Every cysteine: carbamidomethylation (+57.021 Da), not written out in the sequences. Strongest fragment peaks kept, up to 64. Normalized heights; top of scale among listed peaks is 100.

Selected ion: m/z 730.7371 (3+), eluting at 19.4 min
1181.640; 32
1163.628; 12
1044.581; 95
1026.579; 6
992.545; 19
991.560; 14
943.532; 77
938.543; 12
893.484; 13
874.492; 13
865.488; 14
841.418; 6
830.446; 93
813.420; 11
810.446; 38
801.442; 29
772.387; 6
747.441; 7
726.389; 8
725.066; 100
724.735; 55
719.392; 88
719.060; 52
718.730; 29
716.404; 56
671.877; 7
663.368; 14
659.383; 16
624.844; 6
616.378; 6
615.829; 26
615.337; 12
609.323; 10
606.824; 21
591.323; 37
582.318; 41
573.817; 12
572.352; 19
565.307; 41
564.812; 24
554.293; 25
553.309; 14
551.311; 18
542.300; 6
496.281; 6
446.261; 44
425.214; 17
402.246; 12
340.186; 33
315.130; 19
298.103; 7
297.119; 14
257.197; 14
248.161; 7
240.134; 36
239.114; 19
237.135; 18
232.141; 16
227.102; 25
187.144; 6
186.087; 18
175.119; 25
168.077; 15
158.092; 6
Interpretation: QGEKKPELVHTLNGSGLAVGR
Confidence in the match: 99%
Modifications: none
Molecular formula: C94H160N30O30
Calculated mass: 2189.1917 Da
Precursor mass error: -1.0 ppm
Explained intensity: 76%
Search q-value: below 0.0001
Source protein: Serine--tRNA ligase (serS, B6ENN5)
Residues: 382-402
Order not shown by the fragments: Q1-G2, P6-V9, G16-L17, A18-V19
Peaks accounted for: 175.119 -> y1; 232.141 -> y2; 402.246 -> y4; 572.352 -> y6; 659.383 -> y7; 716.404 -> y8; 830.446 -> y9; 943.532 -> y10; 1044.581 -> y11; 1181.640 -> y12; 591.323 -> y12^2; 810.446 -> y16^2; 874.492 -> y17^2; 938.543 -> y18^2; 186.087 -> b2; 315.130 -> b3; 573.817 -> b10^2; 813.420 -> y9-NH3; 1163.628 -> y12-H2O; 582.318 -> y12-H2O^2; 801.442 -> y16-H2O^2; 865.488 -> y17-H2O^2; 168.077 -> b2-H2O; 297.119 -> b3-H2O; 298.103 -> b3-NH3; 425.214 -> b4-H2O; 553.309 -> b5-H2O; 554.293 -> b5-NH3; 991.560 -> b9-H2O; 992.545 -> b9-NH3; 496.281 -> b9-H2O^2; 564.812 -> b10-H2O^2; 565.307 -> b10-NH3^2; 615.337 -> b11-H2O^2; 615.829 -> b11-NH3^2; 671.877 -> b12-H2O^2; 158.092 -> a2; 724.735 -> prec-H2O^3; 725.066 -> prec-NH3^3; 227.102 -> internal-PE; 237.135 -> internal-VH; 239.114 -> internal-HT; 257.197 -> internal-KK; 340.186 -> internal-PEL

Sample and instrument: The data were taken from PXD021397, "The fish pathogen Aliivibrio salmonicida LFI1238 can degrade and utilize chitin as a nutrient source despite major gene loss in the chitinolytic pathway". Sampled organism(s): Aliivibrio salmonicida LFI1238. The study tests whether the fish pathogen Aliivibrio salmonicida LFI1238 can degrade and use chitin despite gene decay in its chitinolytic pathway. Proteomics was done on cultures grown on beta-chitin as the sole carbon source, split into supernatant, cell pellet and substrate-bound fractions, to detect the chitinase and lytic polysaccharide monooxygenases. Recorded for this sample: strain: LFI1238; medium: minimal medium with 1% beta-chitin as sole carbon source; time: mid-exponential phase. Cleaved with trypsin. Acquired on Q Exactive with HCD.